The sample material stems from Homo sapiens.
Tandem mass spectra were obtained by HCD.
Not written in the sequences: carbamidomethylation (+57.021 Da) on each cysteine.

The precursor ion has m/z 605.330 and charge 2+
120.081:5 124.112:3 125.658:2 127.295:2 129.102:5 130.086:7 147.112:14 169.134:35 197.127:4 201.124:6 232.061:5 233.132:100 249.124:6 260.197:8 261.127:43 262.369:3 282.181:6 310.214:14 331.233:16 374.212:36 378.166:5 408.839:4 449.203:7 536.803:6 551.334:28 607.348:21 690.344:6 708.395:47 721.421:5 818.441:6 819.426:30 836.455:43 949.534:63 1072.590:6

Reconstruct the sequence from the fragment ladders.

The precursor has m/z 605.330 and charge 2+, which gives a neutral mass of 1208.645 Da.

The y series is read from the C-terminus and starts from water plus a proton (19.018):
y1 147.112: +128.094 = K
y2 260.197: +113.085 = L/I
y3 331.233: +71.036 = A
y5 607.348: +276.115 = a gap that could be E + F
y6 708.395: +101.047 = T
y7 836.455: +128.060 = Q
y8 949.534: +113.079 = L/I
Final y -> MH+: 260.12 = a gap that could be L/I + M(+15.99), or P + Y

Reading the b ions from the N-terminus, with a proton (1.007) as the start:
b2 261.127: +260.120 = a gap that could be L/I + M(+15.99), or P + Y
b3 374.212: +113.085 = L/I

These singly charged ions give only part of the sequence: [260.120]LQT[276.115]ALK. I and L are not distinguished.

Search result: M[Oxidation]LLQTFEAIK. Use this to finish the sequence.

260.120 Da is M[Oxidation]L, whose residues add up to 260.119.
276.115 Da is FE, whose residues add up to 276.111.
The whole peptide comes to 1208.647 Da, against 1208.645 measured.

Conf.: 99%
Matched peaks: Imm-F 120.081, y1-18 129.102, y1-17 130.086, y1 147.112, b2-64 197.127, a2 233.132, internal TF 249.124, y2 260.197, b2 261.127, b3-64 310.214, y3 331.233, b3 374.212, internal TFE 378.166, internal TFEA 449.203, y5 607.348, y6 708.395, y7-18 818.441, y7-17 819.426, y7 836.455, y8 949.534